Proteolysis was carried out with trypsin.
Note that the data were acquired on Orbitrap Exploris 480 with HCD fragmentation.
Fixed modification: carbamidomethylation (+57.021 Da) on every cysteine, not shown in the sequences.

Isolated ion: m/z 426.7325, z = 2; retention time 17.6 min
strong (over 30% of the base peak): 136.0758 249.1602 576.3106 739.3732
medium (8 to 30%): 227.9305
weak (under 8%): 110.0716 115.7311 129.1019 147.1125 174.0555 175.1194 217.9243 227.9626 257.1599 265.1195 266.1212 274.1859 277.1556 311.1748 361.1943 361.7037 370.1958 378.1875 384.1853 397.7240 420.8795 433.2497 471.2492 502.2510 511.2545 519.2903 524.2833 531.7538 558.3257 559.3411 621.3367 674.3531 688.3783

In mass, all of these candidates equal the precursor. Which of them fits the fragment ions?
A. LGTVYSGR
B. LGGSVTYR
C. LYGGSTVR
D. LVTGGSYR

Best fit: C
Matched b and y fragment ions: 4 for A, 3 for B, 7 for C and 3 for D.

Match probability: 98%
Annotated peaks: 576.3106 [y6]; 136.0758 [Imm-Y]; 739.3732 [y7]; 249.1602 [a2]; 519.2903 [y5]; 175.1194 [y1]; 277.1556 [b2]; 257.1599 [y2-17]; 370.1958 [y7^2]; 274.1859 [y2]